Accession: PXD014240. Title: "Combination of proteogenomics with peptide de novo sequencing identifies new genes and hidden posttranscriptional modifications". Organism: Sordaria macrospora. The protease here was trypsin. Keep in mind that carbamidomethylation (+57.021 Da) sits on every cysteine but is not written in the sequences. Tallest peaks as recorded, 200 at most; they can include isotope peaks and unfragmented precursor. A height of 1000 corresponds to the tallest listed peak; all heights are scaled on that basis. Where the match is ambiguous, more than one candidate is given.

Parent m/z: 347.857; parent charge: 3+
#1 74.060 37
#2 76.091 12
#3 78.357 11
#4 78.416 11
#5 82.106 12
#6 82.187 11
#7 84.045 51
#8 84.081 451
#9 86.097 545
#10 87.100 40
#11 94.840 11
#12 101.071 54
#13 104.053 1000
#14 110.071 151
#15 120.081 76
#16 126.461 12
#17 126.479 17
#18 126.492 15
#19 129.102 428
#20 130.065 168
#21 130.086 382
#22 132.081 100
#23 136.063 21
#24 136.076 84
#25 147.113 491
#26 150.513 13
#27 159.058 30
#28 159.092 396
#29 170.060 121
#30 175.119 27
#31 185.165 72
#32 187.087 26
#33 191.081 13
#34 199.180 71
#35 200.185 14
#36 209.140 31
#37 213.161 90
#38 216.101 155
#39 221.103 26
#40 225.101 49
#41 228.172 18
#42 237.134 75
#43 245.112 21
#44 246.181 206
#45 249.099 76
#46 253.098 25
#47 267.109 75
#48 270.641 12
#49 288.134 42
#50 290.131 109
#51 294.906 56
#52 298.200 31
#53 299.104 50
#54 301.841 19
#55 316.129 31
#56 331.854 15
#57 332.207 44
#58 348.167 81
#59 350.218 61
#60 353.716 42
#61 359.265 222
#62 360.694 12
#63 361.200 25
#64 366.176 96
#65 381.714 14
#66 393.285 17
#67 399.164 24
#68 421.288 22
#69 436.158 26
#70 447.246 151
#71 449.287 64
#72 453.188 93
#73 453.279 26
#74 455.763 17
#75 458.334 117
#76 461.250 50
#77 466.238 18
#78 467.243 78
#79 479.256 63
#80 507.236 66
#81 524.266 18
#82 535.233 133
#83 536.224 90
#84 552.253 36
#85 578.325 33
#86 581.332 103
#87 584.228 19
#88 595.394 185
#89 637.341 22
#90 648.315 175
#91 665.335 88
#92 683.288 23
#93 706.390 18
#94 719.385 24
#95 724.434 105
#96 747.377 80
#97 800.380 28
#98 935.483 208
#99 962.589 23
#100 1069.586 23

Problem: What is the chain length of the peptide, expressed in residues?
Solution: Length: 8 residues.

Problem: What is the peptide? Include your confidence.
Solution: MWEHVLVK, secure

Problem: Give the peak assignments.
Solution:
74.060 → y1 2+
84.045 → E-H2O immonium
84.081 → K-NH3 immonium
86.097 → L/I immonium
87.100 → L/I immonium isotope
104.053 → M immonium
110.071 → H immonium
129.102 → y1-H2O
130.086 → y1-NH3
147.113 → y1
159.092 → W immonium
185.165 → VL-CO internal
209.140 → HV-CO internal
213.161 → VL internal
228.172 → y2-H2O
237.134 → HV internal
246.181 → y2
249.099 → EH-H2O internal
267.109 → EH internal
288.134 → WE-CO internal
290.131 → a2
298.200 → y5 2+
316.129 → WE internal
348.167 → EHV-H2O internal
350.218 → HVL internal
353.716 → y6-H2O 2+
359.265 → y3
366.176 → EHV internal
447.246 → y7-NH3 2+
449.287 → HVLV internal
453.188 → WEH internal
455.763 → y7 2+
458.334 → y4
552.253 → WEHV internal
584.228 → b4
595.394 → y5
724.434 → y6

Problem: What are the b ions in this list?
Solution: b4.

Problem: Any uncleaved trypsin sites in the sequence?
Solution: None.

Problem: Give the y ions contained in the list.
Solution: y1, y2, y3, y4, y5, y6 and y7.

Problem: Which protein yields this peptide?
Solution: Actin-related protein 4 (SMACR_05805, A0A8S8ZLA6), residues 93 to 100.